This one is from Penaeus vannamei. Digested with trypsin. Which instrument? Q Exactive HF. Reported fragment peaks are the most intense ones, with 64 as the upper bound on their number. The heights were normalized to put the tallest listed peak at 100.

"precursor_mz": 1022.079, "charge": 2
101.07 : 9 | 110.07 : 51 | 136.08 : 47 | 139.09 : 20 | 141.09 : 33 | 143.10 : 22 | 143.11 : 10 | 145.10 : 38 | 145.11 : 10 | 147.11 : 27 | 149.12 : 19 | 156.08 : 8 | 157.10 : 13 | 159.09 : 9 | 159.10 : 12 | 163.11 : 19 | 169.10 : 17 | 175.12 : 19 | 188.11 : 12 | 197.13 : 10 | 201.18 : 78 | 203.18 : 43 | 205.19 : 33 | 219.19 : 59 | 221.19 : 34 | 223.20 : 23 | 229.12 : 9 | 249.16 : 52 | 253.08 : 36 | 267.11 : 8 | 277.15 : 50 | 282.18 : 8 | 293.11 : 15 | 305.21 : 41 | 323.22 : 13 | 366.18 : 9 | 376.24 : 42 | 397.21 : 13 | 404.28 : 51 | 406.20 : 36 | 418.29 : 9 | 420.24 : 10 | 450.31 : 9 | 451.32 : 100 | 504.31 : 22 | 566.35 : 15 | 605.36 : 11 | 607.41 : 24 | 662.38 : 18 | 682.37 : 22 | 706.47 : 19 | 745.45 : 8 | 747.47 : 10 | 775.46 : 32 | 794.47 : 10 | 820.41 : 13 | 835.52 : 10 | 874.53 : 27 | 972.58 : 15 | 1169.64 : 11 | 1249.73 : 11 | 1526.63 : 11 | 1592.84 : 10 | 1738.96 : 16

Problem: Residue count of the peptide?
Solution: 13 residues in total.

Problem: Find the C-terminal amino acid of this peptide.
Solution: K, lysine.

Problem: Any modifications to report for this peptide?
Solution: Yes. What should be reported: an iTRAQ 8-plex tag on the N-terminus and an iTRAQ 8-plex tag on K13.

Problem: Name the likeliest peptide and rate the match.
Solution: (+304.21)-AQTGIVFLDEVDK(+304.21) (99%)

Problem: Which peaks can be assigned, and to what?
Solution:
imm(Q) 101.07
b1 376.24
y1 451.32
b2 504.31
y2 566.35
b3 605.36
b4 662.38
a5 747.47
b5 775.46
y4 794.47
b6 874.53
y7 1169.64
b9 1249.73
b12 1592.84

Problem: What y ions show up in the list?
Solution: y1, y2, y4 and y7.

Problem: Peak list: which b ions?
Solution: b1, b2, b3, b4, b5, b6, b9 and b12.